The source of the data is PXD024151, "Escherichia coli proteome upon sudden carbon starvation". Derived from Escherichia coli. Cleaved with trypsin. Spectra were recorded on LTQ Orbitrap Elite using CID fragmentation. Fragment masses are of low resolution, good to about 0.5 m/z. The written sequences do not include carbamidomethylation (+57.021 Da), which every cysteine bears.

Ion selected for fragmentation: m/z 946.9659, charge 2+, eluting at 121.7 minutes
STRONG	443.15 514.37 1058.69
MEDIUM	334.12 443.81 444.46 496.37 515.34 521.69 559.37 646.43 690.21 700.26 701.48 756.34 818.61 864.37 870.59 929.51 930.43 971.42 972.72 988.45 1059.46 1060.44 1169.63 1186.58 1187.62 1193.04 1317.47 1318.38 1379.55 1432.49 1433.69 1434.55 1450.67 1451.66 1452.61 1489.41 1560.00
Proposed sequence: WFAGNMQSTGLWAPAQK
Conf.: very strong, 99%
PTMs: none | Theoretical neutral mass: 1891.9039 Da | Precursor error: +7.0 ppm | Matched intensity: 63% | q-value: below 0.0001 | Source protein: Putative lipoprotein AcfD homolog (yghJ, P0CK95) | Protein's organism: Escherichia coli | Order not shown by the fragments: W1-F2, A3-N5, G10-L11, P14-K17
Peaks accounted for: 334.12 b2; 443.15 y4; 496.37 y5-H2O; 514.37 y5; 515.34 y5 isotope; 559.37 b5-NH3; 690.21 b6-NH3; 700.26 y6; 870.59 y8; 971.42 y9; 1058.69 y10; 1169.63 y11-NH3; 1186.58 y11; 1187.62 y11 isotope; 1317.47 y12; 1379.55 b12; 1432.49 b13-H2O; 1433.69 b13-NH3; 1434.55 b13-NH3 isotope; 1450.67 b13; 1451.66 b13 isotope